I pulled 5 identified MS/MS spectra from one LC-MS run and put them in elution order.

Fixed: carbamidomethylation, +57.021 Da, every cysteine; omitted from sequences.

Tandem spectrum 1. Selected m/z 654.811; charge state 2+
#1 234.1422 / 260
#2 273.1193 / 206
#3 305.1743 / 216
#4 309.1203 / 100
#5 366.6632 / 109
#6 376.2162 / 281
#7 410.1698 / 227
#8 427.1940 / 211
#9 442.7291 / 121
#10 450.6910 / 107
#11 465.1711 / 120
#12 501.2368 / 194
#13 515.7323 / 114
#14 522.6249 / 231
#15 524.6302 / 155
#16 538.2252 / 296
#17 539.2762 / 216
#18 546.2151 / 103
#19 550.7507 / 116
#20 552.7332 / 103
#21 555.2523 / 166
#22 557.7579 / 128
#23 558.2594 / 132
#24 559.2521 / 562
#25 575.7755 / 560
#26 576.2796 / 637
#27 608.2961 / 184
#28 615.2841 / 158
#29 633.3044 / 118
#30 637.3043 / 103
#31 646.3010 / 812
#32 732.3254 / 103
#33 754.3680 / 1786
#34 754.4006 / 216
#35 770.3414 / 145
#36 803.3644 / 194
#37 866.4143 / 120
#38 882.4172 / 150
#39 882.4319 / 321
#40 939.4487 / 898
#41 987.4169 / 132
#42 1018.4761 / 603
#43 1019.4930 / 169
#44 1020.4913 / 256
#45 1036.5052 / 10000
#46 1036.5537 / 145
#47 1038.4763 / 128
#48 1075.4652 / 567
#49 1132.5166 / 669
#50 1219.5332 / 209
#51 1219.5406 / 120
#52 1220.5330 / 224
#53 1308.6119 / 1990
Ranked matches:
  TGNPGQTNYAASK	99%
Calculated mass: 1307.6106 Da; Order not shown by the fragments: T1-G2, T7-N8, S12-K13
Matched peaks:
#1 234.1422 / 260 "y2+"
#2 273.1193 / 206 "b3+"
#3 305.1743 / 216 "n/a"
#4 309.1203 / 100 "n/a"
#5 366.6632 / 109 "n/a"
#6 376.2162 / 281 "y4+"
#7 410.1698 / 227 "b5-NH3+"
#8 427.1940 / 211 "b5+"
#9 442.7291 / 121 "n/a"
#10 450.6910 / 107 "n/a"
#11 465.1711 / 120 "n/a"
#12 501.2368 / 194 "n/a"
#13 515.7323 / 114 "n/a"
#14 522.6249 / 231 "n/a"
#15 524.6302 / 155 "n/a"
#16 538.2252 / 296 "b6-NH3+"
#17 539.2762 / 216 "y5+"
#18 546.2151 / 103 "n/a"
#19 550.7507 / 116 "n/a"
#20 552.7332 / 103 "n/a"
#21 555.2523 / 166 "b6+"
#22 557.7579 / 128 "n/a"
#23 558.2594 / 132 "n/a"
#24 559.2521 / 562 "n/a"
#25 575.7755 / 560 "y11++"
#26 576.2796 / 637 "y11++ isotope"
#27 608.2961 / 184 "n/a"
#28 615.2841 / 158 "n/a"
#29 633.3044 / 118 "n/a"
#30 637.3043 / 103 "n/a"
#31 646.3010 / 812 "precursor-NH3++"
#32 732.3254 / 103 "n/a"
#33 754.3680 / 1786 "y7+"
#34 754.4006 / 216 "n/a"
#35 770.3414 / 145 "b8+"
#36 803.3644 / 194 "n/a"
#37 866.4143 / 120 "n/a"
#38 882.4172 / 150 "n/a"
#39 882.4319 / 321 "y8+"
#40 939.4487 / 898 "y9+"
#41 987.4169 / 132 "b10-NH3+"
#42 1018.4761 / 603 "y10-H2O+"
#43 1019.4930 / 169 "y10-NH3+"
#44 1020.4913 / 256 "n/a"
#45 1036.5052 / 10000 "y10+"
#46 1036.5537 / 145 "n/a"
#47 1038.4763 / 128 "n/a"
#48 1075.4652 / 567 "b11+"
#49 1132.5166 / 669 "y11-H2O+"
#50 1219.5332 / 209 "n/a"
#51 1219.5406 / 120 "n/a"
#52 1220.5330 / 224 "n/a"
#53 1308.6119 / 1990 "precursor+"

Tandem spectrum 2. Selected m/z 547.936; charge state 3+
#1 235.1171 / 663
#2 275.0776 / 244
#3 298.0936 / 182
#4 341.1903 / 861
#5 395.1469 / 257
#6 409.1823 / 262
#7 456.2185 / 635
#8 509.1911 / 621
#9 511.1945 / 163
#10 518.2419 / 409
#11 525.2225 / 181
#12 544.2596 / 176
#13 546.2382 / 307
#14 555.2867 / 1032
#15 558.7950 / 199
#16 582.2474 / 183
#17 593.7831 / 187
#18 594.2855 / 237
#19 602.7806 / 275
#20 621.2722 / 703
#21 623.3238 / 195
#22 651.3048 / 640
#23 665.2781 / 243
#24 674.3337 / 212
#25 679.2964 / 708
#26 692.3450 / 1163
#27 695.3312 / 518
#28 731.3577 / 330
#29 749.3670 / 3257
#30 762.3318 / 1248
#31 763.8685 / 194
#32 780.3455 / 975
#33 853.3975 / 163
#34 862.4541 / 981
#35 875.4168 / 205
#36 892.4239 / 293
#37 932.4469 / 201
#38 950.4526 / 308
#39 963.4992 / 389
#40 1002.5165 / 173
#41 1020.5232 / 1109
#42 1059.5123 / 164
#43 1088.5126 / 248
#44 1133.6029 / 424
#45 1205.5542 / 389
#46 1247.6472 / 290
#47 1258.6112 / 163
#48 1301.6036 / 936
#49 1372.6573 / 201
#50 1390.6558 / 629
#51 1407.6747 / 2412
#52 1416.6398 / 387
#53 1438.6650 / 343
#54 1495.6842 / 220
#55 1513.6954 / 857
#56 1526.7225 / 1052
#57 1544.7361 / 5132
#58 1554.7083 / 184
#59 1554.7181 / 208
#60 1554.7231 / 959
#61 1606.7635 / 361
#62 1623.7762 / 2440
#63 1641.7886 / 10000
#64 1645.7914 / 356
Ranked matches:
  PHCNIGTIGHVDHGK	99%
Calculated mass: 1640.7842 Da; Order not shown by the fragments: none
Matched peaks:
#1 235.1171 / 663 "b2+"
#2 275.0776 / 244 "int(CN)"
#3 298.0936 / 182 "int(HC)"
#4 341.1903 / 861 "y3+"
#5 395.1469 / 257 "b3+"
#6 409.1823 / 262 "int(GHVD)"
#7 456.2185 / 635 "y4+"
#8 509.1911 / 621 "b4+"
#9 511.1945 / 163 "n/a"
#10 518.2419 / 409 "n/a"
#11 525.2225 / 181 "int(HCNI)"
#12 544.2596 / 176 "b10++"
#13 546.2382 / 307 "n/a"
#14 555.2867 / 1032 "y5+"
#15 558.7950 / 199 "y11-NH3++"
#16 582.2474 / 183 "n/a"
#17 593.7831 / 187 "n/a"
#18 594.2855 / 237 "n/a"
#19 602.7806 / 275 "n/a"
#20 621.2722 / 703 "n/a"
#21 623.3238 / 195 "n/a"
#22 651.3048 / 640 "b12++"
#23 665.2781 / 243 "n/a"
#24 674.3337 / 212 "y6-H2O+"
#25 679.2964 / 708 "b6+"
#26 692.3450 / 1163 "y6+"
#27 695.3312 / 518 "y13-H2O++"
#28 731.3577 / 330 "y7-H2O+"
#29 749.3670 / 3257 "y7+"
#30 762.3318 / 1248 "b7-H2O+"
#31 763.8685 / 194 "y14-H2O++"
#32 780.3455 / 975 "b7+"
#33 853.3975 / 163 "n/a"
#34 862.4541 / 981 "y8+"
#35 875.4168 / 205 "b8-H2O+"
#36 892.4239 / 293 "n/a"
#37 932.4469 / 201 "b9-H2O+"
#38 950.4526 / 308 "b9+"
#39 963.4992 / 389 "y9+"
#40 1002.5165 / 173 "y10-H2O+"
#41 1020.5232 / 1109 "y10+"
#42 1059.5123 / 164 "n/a"
#43 1088.5126 / 248 "n/a"
#44 1133.6029 / 424 "y11+"
#45 1205.5542 / 389 "n/a"
#46 1247.6472 / 290 "y12+"
#47 1258.6112 / 163 "n/a"
#48 1301.6036 / 936 "b12+"
#49 1372.6573 / 201 "n/a"
#50 1390.6558 / 629 "y13-NH3+"
#51 1407.6747 / 2412 "y13+"
#52 1416.6398 / 387 "n/a"
#53 1438.6650 / 343 "b13+"
#54 1495.6842 / 220 "b14+"
#55 1513.6954 / 857 "n/a"
#56 1526.7225 / 1052 "y14-H2O+"
#57 1544.7361 / 5132 "y14+"
#58 1554.7083 / 184 "n/a"
#59 1554.7181 / 208 "n/a"
#60 1554.7231 / 959 "n/a"
#61 1606.7635 / 361 "n/a"
#62 1623.7762 / 2440 "n/a"
#63 1641.7886 / 10000 "precursor+"
#64 1645.7914 / 356 "n/a"

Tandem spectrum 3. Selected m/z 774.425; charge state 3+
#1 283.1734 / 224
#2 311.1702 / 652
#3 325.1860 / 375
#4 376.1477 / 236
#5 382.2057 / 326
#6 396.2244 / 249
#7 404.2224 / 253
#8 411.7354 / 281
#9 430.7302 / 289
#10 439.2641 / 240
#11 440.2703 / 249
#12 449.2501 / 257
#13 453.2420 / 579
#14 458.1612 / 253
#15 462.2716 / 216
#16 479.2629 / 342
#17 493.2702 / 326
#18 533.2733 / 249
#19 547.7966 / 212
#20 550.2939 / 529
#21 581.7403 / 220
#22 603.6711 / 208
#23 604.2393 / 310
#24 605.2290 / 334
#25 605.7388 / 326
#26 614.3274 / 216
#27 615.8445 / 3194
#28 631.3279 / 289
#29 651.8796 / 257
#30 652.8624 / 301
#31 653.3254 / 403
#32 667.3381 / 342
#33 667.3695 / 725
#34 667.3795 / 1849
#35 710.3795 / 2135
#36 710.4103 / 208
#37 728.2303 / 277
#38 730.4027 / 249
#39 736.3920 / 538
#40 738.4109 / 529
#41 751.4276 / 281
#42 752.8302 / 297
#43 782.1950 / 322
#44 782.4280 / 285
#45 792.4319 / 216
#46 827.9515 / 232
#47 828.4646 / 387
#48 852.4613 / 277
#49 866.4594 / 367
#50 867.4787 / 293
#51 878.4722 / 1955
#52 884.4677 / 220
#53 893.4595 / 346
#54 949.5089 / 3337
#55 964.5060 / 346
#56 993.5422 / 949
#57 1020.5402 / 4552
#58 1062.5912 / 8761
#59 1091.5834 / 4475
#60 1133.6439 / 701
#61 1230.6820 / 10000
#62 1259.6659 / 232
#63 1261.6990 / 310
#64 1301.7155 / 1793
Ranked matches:
  AEKPAAAAPAAAAPAPVQAPAPSPAK	90%
Calculated mass: 2320.2539 Da; Order not shown by the fragments: A1-A8, P16-V17, P20-K26
Matched peaks:
#1 283.1734 / 224 "n/a"
#2 311.1702 / 652 "b3-H2O+"
#3 325.1860 / 375 "y7-H2O++"
#4 376.1477 / 236 "n/a"
#5 382.2057 / 326 "int(PAAAA)"
#6 396.2244 / 249 "int(APVQ)"
#7 404.2224 / 253 "b9++"
#8 411.7354 / 281 "n/a"
#9 430.7302 / 289 "b10-H2O++"
#10 439.2641 / 240 "n/a"
#11 440.2703 / 249 "n/a"
#12 449.2501 / 257 "n/a"
#13 453.2420 / 579 "n/a"
#14 458.1612 / 253 "n/a"
#15 462.2716 / 216 "n/a"
#16 479.2629 / 342 "b5-H2O+"
#17 493.2702 / 326 "n/a"
#18 533.2733 / 249 "n/a"
#19 547.7966 / 212 "n/a"
#20 550.2939 / 529 "b6-H2O+"
#21 581.7403 / 220 "n/a"
#22 603.6711 / 208 "n/a"
#23 604.2393 / 310 "n/a"
#24 605.2290 / 334 "n/a"
#25 605.7388 / 326 "n/a"
#26 614.3274 / 216 "n/a"
#27 615.8445 / 3194 "y13++"
#28 631.3279 / 289 "n/a"
#29 651.8796 / 257 "n/a"
#30 652.8624 / 301 "n/a"
#31 653.3254 / 403 "n/a"
#32 667.3381 / 342 "n/a"
#33 667.3695 / 725 "n/a"
#34 667.3795 / 1849 "y7+"
#35 710.3795 / 2135 "b8+"
#36 710.4103 / 208 "n/a"
#37 728.2303 / 277 "n/a"
#38 730.4027 / 249 "n/a"
#39 736.3920 / 538 "n/a"
#40 738.4109 / 529 "y8+"
#41 751.4276 / 281 "n/a"
#42 752.8302 / 297 "n/a"
#43 782.1950 / 322 "n/a"
#44 782.4280 / 285 "n/a"
#45 792.4319 / 216 "b18++"
#46 827.9515 / 232 "b19++"
#47 828.4646 / 387 "n/a"
#48 852.4613 / 277 "n/a"
#49 866.4594 / 367 "y9+"
#50 867.4787 / 293 "b20-H2O++"
#51 878.4722 / 1955 "b10+"
#52 884.4677 / 220 "n/a"
#53 893.4595 / 346 "n/a"
#54 949.5089 / 3337 "b11+"
#55 964.5060 / 346 "n/a"
#56 993.5422 / 949 "n/a"
#57 1020.5402 / 4552 "b12+"
#58 1062.5912 / 8761 "y11+"
#59 1091.5834 / 4475 "b13+"
#60 1133.6439 / 701 "y12+"
#61 1230.6820 / 10000 "y13+"
#62 1259.6659 / 232 "b15+"
#63 1261.6990 / 310 "n/a"
#64 1301.7155 / 1793 "y14+"

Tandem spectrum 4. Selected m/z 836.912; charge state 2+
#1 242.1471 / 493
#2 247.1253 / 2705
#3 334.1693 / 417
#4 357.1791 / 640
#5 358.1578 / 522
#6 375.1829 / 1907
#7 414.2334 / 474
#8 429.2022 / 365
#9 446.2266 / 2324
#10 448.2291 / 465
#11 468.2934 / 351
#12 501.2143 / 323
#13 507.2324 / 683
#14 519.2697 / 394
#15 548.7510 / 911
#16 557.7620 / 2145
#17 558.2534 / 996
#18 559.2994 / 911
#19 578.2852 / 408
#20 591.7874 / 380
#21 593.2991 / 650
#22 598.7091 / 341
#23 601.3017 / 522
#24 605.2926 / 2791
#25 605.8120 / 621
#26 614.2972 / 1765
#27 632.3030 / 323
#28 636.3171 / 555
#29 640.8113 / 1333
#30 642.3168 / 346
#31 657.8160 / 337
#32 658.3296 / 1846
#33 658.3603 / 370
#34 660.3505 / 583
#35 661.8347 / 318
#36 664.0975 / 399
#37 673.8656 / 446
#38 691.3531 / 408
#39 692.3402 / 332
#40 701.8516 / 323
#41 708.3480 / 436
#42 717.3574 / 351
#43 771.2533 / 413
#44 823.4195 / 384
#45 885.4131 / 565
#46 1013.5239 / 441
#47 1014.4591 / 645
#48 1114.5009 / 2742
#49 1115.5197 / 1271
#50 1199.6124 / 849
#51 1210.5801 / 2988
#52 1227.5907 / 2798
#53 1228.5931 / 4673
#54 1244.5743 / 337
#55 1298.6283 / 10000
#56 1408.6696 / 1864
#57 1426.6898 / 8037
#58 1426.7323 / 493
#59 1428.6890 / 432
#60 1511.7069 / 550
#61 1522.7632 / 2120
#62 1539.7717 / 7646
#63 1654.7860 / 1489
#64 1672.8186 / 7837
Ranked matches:
  RLGGEEGGEQTLAQLD	99%
Calculated mass: 1671.8064 Da; Order not shown by the fragments: R1-E6, G7-E9
Matched peaks:
#1 242.1471 / 493 "int(QL)"
#2 247.1253 / 2705 "y2+"
#3 334.1693 / 417 "n/a"
#4 357.1791 / 640 "y3-H2O+"
#5 358.1578 / 522 "y3-NH3+"
#6 375.1829 / 1907 "y3+"
#7 414.2334 / 474 "int(QTLA)"
#8 429.2022 / 365 "y4-NH3+"
#9 446.2266 / 2324 "y4+"
#10 448.2291 / 465 "n/a"
#11 468.2934 / 351 "n/a"
#12 501.2143 / 323 "n/a"
#13 507.2324 / 683 "b10++"
#14 519.2697 / 394 "n/a"
#15 548.7510 / 911 "b11-H2O++"
#16 557.7620 / 2145 "b11++"
#17 558.2534 / 996 "n/a"
#18 559.2994 / 911 "y5+"
#19 578.2852 / 408 "n/a"
#20 591.7874 / 380 "n/a"
#21 593.2991 / 650 "n/a"
#22 598.7091 / 341 "n/a"
#23 601.3017 / 522 "n/a"
#24 605.2926 / 2791 "b12-H2O++"
#25 605.8120 / 621 "n/a"
#26 614.2972 / 1765 "b12++"
#27 632.3030 / 323 "n/a"
#28 636.3171 / 555 "n/a"
#29 640.8113 / 1333 "b13-H2O++"
#30 642.3168 / 346 "b6+"
#31 657.8160 / 337 "n/a"
#32 658.3296 / 1846 "n/a"
#33 658.3603 / 370 "n/a"
#34 660.3505 / 583 "y6+"
#35 661.8347 / 318 "n/a"
#36 664.0975 / 399 "n/a"
#37 673.8656 / 446 "n/a"
#38 691.3531 / 408 "n/a"
#39 692.3402 / 332 "n/a"
#40 701.8516 / 323 "n/a"
#41 708.3480 / 436 "n/a"
#42 717.3574 / 351 "n/a"
#43 771.2533 / 413 "n/a"
#44 823.4195 / 384 "n/a"
#45 885.4131 / 565 "b9+"
#46 1013.5239 / 441 "n/a"
#47 1014.4591 / 645 "y10-NH3+"
#48 1114.5009 / 2742 "b11+"
#49 1115.5197 / 1271 "n/a"
#50 1199.6124 / 849 "n/a"
#51 1210.5801 / 2988 "b12-NH3+"
#52 1227.5907 / 2798 "b12+"
#53 1228.5931 / 4673 "n/a"
#54 1244.5743 / 337 "n/a"
#55 1298.6283 / 10000 "b13+"
#56 1408.6696 / 1864 "b14-H2O+"
#57 1426.6898 / 8037 "b14+"
#58 1426.7323 / 493 "n/a"
#59 1428.6890 / 432 "n/a"
#60 1511.7069 / 550 "n/a"
#61 1522.7632 / 2120 "b15-NH3+"
#62 1539.7717 / 7646 "b15+"
#63 1654.7860 / 1489 "n/a"
#64 1672.8186 / 7837 "n/a"

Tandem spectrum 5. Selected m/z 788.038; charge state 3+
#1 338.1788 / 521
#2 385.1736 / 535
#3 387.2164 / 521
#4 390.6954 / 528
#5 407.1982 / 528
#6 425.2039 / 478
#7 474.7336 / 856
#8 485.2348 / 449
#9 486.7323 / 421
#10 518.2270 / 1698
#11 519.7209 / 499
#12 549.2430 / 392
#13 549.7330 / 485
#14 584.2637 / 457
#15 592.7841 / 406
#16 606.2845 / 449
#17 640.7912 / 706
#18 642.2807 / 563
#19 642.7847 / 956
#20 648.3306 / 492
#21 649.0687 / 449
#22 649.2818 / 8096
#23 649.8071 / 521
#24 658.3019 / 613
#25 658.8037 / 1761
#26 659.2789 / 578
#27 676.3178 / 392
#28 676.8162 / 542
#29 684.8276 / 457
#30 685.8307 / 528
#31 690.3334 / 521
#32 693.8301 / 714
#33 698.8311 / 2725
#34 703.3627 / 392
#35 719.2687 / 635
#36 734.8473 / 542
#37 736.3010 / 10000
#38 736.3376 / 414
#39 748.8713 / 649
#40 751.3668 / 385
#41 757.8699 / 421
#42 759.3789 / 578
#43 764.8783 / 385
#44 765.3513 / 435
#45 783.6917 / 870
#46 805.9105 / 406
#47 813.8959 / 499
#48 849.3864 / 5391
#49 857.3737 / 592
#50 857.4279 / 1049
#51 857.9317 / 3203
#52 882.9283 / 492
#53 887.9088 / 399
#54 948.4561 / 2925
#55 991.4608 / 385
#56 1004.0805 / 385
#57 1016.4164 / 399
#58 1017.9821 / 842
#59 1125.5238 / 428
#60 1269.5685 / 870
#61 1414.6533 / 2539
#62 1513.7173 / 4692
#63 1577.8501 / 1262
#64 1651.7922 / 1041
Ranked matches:
  LSQMQTHVSDTSVVLSMDNNR	90%
Calculated mass: 2361.1053 Da; Order not shown by the fragments: L1-Q5, T6-S12, D18-R21
Matched peaks:
#1 338.1788 / 521 "int(THV)"
#2 385.1736 / 535 "n/a"
#3 387.2164 / 521 "n/a"
#4 390.6954 / 528 "n/a"
#5 407.1982 / 528 "n/a"
#6 425.2039 / 478 "y7++"
#7 474.7336 / 856 "y8++"
#8 485.2348 / 449 "n/a"
#9 486.7323 / 421 "n/a"
#10 518.2270 / 1698 "y4+"
#11 519.7209 / 499 "n/a"
#12 549.2430 / 392 "n/a"
#13 549.7330 / 485 "n/a"
#14 584.2637 / 457 "n/a"
#15 592.7841 / 406 "n/a"
#16 606.2845 / 449 "n/a"
#17 640.7912 / 706 "n/a"
#18 642.2807 / 563 "n/a"
#19 642.7847 / 956 "n/a"
#20 648.3306 / 492 "n/a"
#21 649.0687 / 449 "n/a"
#22 649.2818 / 8096 "y5+"
#23 649.8071 / 521 "n/a"
#24 658.3019 / 613 "b12++"
#25 658.8037 / 1761 "n/a"
#26 659.2789 / 578 "n/a"
#27 676.3178 / 392 "n/a"
#28 676.8162 / 542 "n/a"
#29 684.8276 / 457 "n/a"
#30 685.8307 / 528 "n/a"
#31 690.3334 / 521 "n/a"
#32 693.8301 / 714 "n/a"
#33 698.8311 / 2725 "b13-H2O++"
#34 703.3627 / 392 "n/a"
#35 719.2687 / 635 "y6-NH3+"
#36 734.8473 / 542 "n/a"
#37 736.3010 / 10000 "y6+"
#38 736.3376 / 414 "n/a"
#39 748.8713 / 649 "n/a"
#40 751.3668 / 385 "n/a"
#41 757.8699 / 421 "n/a"
#42 759.3789 / 578 "n/a"
#43 764.8783 / 385 "n/a"
#44 765.3513 / 435 "n/a"
#45 783.6917 / 870 "n/a"
#46 805.9105 / 406 "n/a"
#47 813.8959 / 499 "b15++"
#48 849.3864 / 5391 "y7+"
#49 857.3737 / 592 "n/a"
#50 857.4279 / 1049 "b16++"
#51 857.9317 / 3203 "n/a"
#52 882.9283 / 492 "n/a"
#53 887.9088 / 399 "y16++"
#54 948.4561 / 2925 "y8+"
#55 991.4608 / 385 "n/a"
#56 1004.0805 / 385 "n/a"
#57 1016.4164 / 399 "n/a"
#58 1017.9821 / 842 "n/a"
#59 1125.5238 / 428 "n/a"
#60 1269.5685 / 870 "n/a"
#61 1414.6533 / 2539 "b13+"
#62 1513.7173 / 4692 "b14+"
#63 1577.8501 / 1262 "n/a"
#64 1651.7922 / 1041 "n/a"

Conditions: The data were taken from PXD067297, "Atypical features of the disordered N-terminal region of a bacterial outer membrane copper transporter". The sample originates from Caulobacter vibrioides NA1000. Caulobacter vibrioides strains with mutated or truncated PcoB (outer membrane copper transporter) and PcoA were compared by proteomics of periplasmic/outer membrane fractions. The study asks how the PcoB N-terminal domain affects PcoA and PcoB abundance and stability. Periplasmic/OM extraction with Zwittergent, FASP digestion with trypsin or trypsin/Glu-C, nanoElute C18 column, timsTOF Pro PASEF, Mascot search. Recorded for this sample: strain: NA1000; medium: PYE. Proteins were subjected to digestion with trypsin. The instrument was timsTOF Pro.